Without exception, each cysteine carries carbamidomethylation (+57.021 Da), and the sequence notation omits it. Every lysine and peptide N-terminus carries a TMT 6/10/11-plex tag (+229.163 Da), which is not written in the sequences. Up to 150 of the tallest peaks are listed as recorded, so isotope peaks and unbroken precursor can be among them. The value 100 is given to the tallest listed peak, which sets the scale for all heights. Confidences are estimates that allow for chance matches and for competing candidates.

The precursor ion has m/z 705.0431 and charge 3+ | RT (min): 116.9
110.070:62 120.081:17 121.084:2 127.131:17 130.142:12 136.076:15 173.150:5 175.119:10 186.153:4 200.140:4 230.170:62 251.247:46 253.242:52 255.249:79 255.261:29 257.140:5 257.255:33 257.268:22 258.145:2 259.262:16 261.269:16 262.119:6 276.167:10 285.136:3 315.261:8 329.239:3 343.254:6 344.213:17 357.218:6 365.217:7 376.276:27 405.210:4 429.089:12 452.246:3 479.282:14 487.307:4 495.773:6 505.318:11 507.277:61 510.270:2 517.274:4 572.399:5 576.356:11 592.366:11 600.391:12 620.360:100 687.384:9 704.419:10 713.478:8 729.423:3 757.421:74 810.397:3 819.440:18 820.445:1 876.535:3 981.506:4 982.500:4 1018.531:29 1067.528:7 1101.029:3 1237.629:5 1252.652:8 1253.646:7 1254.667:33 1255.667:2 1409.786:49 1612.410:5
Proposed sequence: NYLHFNLYDQAEK (99%)
Mods: only the fixed ones
Precursor error: +1.4 ppm
Cleavages seen: 10 of 12
Neutral mass: 2112.107 Da
Fragment assignments:
b3 620.360
b4 757.421
tag ion 230.170
immonium H 110.070
b2 507.277
b6 1018.531
y1 376.276
y5 819.440
b1 344.213
immonium F 120.081
reporter 127.131
immonium Y 136.076
a2 479.282
reporter 130.142
a3 592.366
y3 576.356
y2 505.318
y4-NH3 687.384
internal FN 262.119
internal HF-CO 257.140
y2-H2O 487.307
y6 982.500
internal HF 285.136
a4 729.423
immonium F isotope 121.084
y5 isotope 820.445
Likely co-fragmented peptide: ISGLIYEETR (2+, m/z 705.40): y1 175.119, y2 276.167, y3 405.210, b4 600.391, b5 713.478, y6 810.397, b6 876.535

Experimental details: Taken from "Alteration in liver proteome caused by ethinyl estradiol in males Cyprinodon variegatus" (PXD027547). Sample organism: Cyprinodon variegatus. Liver proteins extracted in urea/thiourea/CHAPS by sonication, acetone precipitated, trypsin digested, TMT10-plex labelled, pooled, high-pH reversed-phase fractionated into 8 fractions; nanoLC (EASY-nLC) ESI-MS/MS on LTQ Orbitrap Elite. Recorded for this sample: run type: fraction series; material: liver; sex: male; TMT mix: 5 ethinyl estradiol 100 ng/L pools and 5 solvent control (DMSO) pools; time: 7 days exposure. The protease used was trypsin. Instrument for these spectra: LTQ Orbitrap Elite.